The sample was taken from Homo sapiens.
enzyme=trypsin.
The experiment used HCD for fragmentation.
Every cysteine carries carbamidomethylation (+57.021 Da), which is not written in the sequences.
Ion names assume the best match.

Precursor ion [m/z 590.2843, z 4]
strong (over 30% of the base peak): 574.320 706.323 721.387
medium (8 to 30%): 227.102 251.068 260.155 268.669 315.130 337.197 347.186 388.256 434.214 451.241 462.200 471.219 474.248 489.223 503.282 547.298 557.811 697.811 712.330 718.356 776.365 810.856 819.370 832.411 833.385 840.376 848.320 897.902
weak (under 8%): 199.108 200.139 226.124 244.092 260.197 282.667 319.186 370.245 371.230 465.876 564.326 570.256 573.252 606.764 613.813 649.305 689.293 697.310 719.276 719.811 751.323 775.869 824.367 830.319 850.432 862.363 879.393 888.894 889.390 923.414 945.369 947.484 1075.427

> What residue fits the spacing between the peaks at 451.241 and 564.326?
Peak-to-peak difference 113.085; matches leucine or isoleucine (L/I), residue mass 113.084.

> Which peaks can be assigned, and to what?
260.197 -> y2, 388.256 -> y3, 503.282 -> y4, 574.320 -> y5, 721.387 -> y6, 850.432 -> y7, 947.484 -> y8, 474.248 -> y8++, 718.356 -> y12++, 775.869 -> y13++, 833.385 -> y14++, 897.902 -> y15++, 200.139 -> b2, 337.197 -> b3, 451.241 -> b4, 226.124 -> b4++, 564.326 -> b5, 282.667 -> b5++, 347.186 -> b6++, 923.414 -> b8, 649.305 -> b11++, 706.323 -> b12++, 471.219 -> b12+++, 819.370 -> b14++, 370.245 -> y3-H2O, 371.230 -> y3-NH3, 824.367 -> y14-H2O++, 888.894 -> y15-H2O++, 889.390 -> y15-NH3++, 319.186 -> b3-H2O, 434.214 -> b4-NH3, 547.298 -> b5-NH3, 697.811 -> b12-NH3++, 810.856 -> b14-NH3++, 199.108 -> int(PE-CO), 227.102 -> int(PE), 244.092 -> int(DQ), 315.130 -> int(ADQ), 462.200 -> int(FADQ), 489.223 -> int(SRMN), 776.365 -> y13++ M+1

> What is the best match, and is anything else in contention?
- KAHNIEDDSRMNPEFADQIK: 99%

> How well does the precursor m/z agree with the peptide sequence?
Referenced to the computed m/z of 590.2840, the error is +0.5 ppm.